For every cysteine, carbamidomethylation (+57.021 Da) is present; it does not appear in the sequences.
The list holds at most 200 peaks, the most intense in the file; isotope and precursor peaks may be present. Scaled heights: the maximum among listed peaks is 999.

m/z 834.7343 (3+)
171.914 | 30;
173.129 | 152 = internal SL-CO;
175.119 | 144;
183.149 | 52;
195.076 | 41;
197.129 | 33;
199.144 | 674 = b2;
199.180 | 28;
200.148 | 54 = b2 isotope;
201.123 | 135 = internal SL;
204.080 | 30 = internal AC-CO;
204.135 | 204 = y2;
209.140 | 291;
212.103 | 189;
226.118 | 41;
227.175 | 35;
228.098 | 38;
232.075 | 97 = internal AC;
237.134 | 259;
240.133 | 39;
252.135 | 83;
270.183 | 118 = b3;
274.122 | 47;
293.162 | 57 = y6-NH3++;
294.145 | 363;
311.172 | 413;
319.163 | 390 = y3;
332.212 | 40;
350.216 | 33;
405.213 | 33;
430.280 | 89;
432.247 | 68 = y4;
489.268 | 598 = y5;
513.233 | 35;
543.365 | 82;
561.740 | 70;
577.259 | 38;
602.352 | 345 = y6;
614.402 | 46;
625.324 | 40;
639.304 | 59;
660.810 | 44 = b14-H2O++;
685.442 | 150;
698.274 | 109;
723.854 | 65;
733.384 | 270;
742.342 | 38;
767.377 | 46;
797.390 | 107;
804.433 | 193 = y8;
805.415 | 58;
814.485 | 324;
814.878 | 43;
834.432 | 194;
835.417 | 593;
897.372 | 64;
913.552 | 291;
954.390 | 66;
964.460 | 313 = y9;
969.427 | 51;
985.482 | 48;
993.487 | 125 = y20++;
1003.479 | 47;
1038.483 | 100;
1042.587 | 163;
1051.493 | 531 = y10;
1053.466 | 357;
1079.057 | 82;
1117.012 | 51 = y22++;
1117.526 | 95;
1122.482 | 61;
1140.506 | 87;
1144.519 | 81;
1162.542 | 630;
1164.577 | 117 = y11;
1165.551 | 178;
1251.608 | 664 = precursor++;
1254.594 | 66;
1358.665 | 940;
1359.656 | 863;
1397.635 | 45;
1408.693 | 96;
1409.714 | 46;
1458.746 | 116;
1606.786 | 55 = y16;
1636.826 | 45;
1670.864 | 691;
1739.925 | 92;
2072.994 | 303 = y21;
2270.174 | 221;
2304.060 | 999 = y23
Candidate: VVACSAGNHAQGVSLSCAMLGIDGK [99%]
PTMs: only the fixed ones
Molecular formula: C102H172N32O35S3
Theoretical neutral mass: 2501.1825 Da
Precursor error: -0.6 ppm
Bond coverage: 14 of 24
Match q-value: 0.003
Residues the ladder does not order: A6-H9, A10-S14, A18-M19, G24-K25

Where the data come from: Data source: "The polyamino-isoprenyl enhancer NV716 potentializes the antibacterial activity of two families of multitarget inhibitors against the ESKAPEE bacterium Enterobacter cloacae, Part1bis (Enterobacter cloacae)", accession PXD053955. The sample is from Enterobacter cloacae. Conditions of this sample: strain: ATCC 23355; material: cell lysate; extract: streptavidin enrichment of click-labelled proteins. The protease used was trypsin. Mass spectrometer used: Q Exactive Plus. Charge deconvolution was applied to those fragments whose charge was readable.